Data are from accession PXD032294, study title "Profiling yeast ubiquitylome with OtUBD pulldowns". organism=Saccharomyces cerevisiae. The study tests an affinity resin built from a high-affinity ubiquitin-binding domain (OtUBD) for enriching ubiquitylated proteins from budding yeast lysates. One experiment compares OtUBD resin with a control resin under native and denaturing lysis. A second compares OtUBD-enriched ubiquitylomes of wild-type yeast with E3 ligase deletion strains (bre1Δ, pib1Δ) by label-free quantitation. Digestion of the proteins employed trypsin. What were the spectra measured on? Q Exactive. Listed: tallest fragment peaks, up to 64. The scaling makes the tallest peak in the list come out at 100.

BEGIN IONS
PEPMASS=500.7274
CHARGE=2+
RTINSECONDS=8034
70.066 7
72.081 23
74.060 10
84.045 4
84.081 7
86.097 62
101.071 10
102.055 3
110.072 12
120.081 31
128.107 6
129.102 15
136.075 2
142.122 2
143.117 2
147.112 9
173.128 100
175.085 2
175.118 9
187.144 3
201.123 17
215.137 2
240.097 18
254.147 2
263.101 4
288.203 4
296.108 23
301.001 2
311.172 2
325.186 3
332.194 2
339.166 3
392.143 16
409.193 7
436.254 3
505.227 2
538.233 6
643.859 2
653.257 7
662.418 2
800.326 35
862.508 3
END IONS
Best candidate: TVFDELC(mmts)K
Chance of being right: 0.99
Alternatives: nothing close
Modified residues: methylthio (MMTS) blocking on C7 | Chemical formula: C43H69N9O14S2 | Calculated monoisotopic mass: 999.4405 Da | Error: -0.3 ppm | Intensity explained: 79% | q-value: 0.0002 | Protein's organism: Saccharomyces cerevisiae | Measured neutral mass: 999.440 Da
What each peak is:
immonium V 72.081
a(1) 74.060
immonium E-H2O 84.045
immonium K-NH3 84.081
immonium L/I 86.097
immonium E 102.055
immonium F 120.081
y(1)-H2O 129.102
y(1) 147.112
a(2) 173.128
b(2) 201.123
int FD 263.101
y(2) 296.108
int FDE 392.143
y(3) 409.193
int FDEL 505.227
y(4) 538.233
y(5) 653.257
y(6) 800.326